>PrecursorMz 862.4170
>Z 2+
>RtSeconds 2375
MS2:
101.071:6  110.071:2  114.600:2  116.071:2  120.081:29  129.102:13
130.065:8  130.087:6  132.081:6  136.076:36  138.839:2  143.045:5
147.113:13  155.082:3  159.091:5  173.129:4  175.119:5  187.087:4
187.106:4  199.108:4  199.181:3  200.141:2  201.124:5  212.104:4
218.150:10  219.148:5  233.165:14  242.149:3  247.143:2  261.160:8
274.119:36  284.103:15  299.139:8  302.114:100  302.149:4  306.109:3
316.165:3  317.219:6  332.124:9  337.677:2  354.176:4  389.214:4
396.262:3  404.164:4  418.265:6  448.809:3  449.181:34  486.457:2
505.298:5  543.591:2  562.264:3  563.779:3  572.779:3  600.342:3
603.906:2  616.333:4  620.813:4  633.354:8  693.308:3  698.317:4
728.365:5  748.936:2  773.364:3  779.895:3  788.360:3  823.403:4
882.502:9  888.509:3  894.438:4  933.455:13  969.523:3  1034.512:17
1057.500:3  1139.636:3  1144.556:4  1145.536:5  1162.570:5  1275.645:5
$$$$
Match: DWFLQTANDQSTVAK [secure]
Mods: none | Chemical formula: C76H114N20O26 | Precursor mass error: -1.1 ppm | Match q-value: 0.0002 | Protein match: Glucose-6-phosphate isomerase (G6PI, C0H9M4) | Location: 226-240 | Taxon: Salmo salar | Measured neutral mass: 1722.819 Da | Residues whose order the peaks leave open: D1-W2, A7-D9
Identified fragments: 147.113 y1+ +K, 218.150 y2+ +A, 317.219 y3+ +V, 418.265 y4+ +T, 505.298 y5+ +S, 633.354 y6+ +Q, 933.455 y9+ +AND, 1034.512 y10+ +T, 1162.570 y11+ +Q, 1275.645 y12+ +L, 302.114 b2+ +DW, 449.181 b3+ +F, 562.264 b4+ +L, 129.102 y1-H2O+, 130.087 y1-NH3+, 200.141 y2-H2O+, 201.124 y2-NH3+, 616.333 y6-NH3+, 1144.556 y11-H2O+, 1145.536 y11-NH3+, 572.779 y11-H2O++, 284.103 b2-H2O+, 773.364 b6-H2O+, 274.119 a2+, 233.165 internal-FL-CO, 242.149 internal-LQ, 261.160 internal-FL, 101.071 immonium Q, 120.081 immonium F, 159.091 immonium W

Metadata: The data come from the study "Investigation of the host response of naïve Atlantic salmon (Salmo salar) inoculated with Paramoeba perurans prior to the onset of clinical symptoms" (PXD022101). Sample species: Salmo salar. Sample conditions: material: blood serum. Enzyme: trypsin. MS/MS on Q Exactive, fragmentation by HCD.